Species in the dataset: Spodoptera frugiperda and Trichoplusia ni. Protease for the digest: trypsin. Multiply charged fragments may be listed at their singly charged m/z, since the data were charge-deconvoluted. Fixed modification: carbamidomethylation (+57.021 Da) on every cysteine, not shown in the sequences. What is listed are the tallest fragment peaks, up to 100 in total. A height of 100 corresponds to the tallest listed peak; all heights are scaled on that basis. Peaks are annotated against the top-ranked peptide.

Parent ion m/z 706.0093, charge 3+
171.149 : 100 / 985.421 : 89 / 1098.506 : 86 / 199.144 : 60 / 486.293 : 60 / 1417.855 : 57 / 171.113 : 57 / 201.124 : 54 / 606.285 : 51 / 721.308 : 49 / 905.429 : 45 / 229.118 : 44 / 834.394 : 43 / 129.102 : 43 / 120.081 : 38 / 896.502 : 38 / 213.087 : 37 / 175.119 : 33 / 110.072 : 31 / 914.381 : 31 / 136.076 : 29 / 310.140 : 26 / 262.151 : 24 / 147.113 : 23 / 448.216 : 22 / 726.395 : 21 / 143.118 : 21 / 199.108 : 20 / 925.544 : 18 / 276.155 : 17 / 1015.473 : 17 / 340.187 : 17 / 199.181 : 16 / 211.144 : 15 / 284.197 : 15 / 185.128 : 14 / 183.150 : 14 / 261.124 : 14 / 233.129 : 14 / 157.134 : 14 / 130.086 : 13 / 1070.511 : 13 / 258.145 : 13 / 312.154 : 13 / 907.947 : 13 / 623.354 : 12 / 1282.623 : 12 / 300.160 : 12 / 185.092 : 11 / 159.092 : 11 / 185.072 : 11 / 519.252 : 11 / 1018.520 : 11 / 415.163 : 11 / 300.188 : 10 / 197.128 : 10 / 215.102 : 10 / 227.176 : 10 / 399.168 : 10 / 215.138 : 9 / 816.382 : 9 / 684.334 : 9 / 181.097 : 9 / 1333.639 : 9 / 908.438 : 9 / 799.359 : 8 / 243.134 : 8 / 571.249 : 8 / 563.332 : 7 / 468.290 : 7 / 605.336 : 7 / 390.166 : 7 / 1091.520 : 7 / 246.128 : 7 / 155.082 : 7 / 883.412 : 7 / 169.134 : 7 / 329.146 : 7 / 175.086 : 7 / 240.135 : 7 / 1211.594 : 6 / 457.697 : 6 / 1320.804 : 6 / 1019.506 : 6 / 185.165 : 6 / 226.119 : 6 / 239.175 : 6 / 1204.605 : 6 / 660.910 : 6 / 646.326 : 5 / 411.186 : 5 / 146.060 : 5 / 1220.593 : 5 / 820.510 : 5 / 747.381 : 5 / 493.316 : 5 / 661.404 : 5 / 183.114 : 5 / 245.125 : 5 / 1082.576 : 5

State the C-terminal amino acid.
Arginine, symbol R.

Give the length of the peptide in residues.
20 residues long.

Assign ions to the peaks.
175.119: y1
245.125: y2-NH3
262.151: y2
300.160: internal DAL
448.216: y4
457.697: b8++
519.252: y5
571.249: b5
606.285: y6
684.334: b6
721.308: y7
799.359: b7
816.382: y8-H2O
834.394: y8
905.429: y9
914.381: b8
985.421: b9
1018.520: y10
1019.506: y10 isotope
1070.511: a10
1098.506: b10
1211.594: b11
1282.623: b12

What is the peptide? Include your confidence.
- DSRPDLDDALLALDSAGESR - 99%